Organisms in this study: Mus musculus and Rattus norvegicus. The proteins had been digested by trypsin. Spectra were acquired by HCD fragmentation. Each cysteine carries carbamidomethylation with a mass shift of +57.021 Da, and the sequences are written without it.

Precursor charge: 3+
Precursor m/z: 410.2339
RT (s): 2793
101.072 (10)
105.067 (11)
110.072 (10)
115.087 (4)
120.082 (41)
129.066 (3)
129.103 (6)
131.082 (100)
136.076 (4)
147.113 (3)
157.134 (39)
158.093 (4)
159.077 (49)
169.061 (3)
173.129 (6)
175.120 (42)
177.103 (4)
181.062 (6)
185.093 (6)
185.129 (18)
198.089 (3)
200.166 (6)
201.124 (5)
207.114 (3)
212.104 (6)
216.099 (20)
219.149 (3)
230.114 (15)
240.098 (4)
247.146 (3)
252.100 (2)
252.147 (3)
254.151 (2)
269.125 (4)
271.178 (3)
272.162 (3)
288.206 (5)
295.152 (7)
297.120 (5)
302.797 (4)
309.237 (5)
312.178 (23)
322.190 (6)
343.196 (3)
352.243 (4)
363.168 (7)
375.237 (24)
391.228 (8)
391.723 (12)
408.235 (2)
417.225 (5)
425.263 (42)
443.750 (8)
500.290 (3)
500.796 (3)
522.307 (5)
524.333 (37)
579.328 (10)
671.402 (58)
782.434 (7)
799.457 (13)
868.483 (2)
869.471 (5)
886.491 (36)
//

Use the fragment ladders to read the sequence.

The precursor has m/z 410.2339 and charge 3+, which gives a neutral mass of 1227.680 Da.

From a start of water plus a proton (19.018), the y ions read from the C-terminal end:
y1 175.120: +156.102 = R
y2 312.178: +137.058 = H
y3 425.263: +113.085 = L/I
y4 524.333: +99.070 = V
y5 671.402: +147.069 = F
y6 799.457: +128.055 = Q
y7 886.491: +87.034 = S
From the last y ion up to MH+: 342.20 = possibly R + W (order not shown)

Beginning at a proton (1.007), read the b ions from the N-terminus:
b2 159.077: +158.070 = possibly A + S, or G + T (order not shown)
b3 230.114: +71.037 = A
b4 343.196: +113.082 = L/I

Result: [158.070 Da]ALSQFVLHR, incomplete where a mass is shown. Each L may be isoleucine.

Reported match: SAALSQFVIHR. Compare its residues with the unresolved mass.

158.070: SA, 158.069 by calculation
The whole peptide comes to 1227.672 Da, against 1227.680 measured.

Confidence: 99%
Fragment assignments:
ion	m/z
imm Q	101.07
imm H	110.07
imm F	120.08
a_2	131.08
int(AL-28)	157.13
y_1-17	158.09
b_2	159.08
int(LS-28)	173.13
y_1	175.12
int(AL)	185.13
int(SQ-18)	198.09
int(LS)	201.12
b_3-18	212.10
int(SQ)	216.10
int(FV-28)	219.15
b_3	230.11
int(FV)	247.15
int(ALS-18)	254.15
int(ALS)	272.16
y_2-17	295.15
y_2	312.18
b_4	343.20
int(SQF)	363.17
y_6-17^2	391.72
y_3-17	408.24
y_3	425.26
y_7^2	443.75
y_8^2	500.29
y_8^2 iso1	500.80
y_4	524.33
y_5	671.40
y_6-17	782.43
y_6	799.46
y_7-18	868.48
y_7-17	869.47
y_7	886.49